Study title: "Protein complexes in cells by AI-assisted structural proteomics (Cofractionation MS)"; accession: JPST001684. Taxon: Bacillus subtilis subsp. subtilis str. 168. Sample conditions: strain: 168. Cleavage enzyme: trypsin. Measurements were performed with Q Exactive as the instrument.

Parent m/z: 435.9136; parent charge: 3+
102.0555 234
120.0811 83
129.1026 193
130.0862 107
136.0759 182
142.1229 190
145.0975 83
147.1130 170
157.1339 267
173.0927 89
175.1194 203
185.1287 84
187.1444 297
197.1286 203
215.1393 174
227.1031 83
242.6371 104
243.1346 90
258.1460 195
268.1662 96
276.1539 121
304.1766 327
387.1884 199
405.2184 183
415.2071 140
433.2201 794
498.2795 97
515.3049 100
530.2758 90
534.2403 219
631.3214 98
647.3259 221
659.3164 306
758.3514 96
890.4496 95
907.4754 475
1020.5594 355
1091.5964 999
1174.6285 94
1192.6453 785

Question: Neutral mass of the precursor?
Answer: 1304.719 Da [(m/z − 1.00728) × 3].

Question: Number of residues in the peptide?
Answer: The peptide is 12 residues long.

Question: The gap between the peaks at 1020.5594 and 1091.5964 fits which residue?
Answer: Between the peaks lies a gap of 71.0370, matching alanine (A), for which the residue mass is 71.0371.

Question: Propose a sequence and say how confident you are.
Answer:
- ITAIGTYAPSRR [very high]

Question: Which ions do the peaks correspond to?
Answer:
y10: 1091.5964
y11: 1192.6453
y8: 907.4754
y9: 1020.5594
a2: 187.1444
int(AI-CO): 157.1339
b2-H2O: 197.1286
y1: 175.1194
immonium Y: 136.0759
b2: 215.1393
y4: 515.3049
y4-NH3: 498.2795
b3-H2O: 268.1662
y8-NH3: 890.4496
y11-H2O: 1174.6285
int(TA): 173.0927
int(AI): 185.1287
int(TA-CO): 145.0975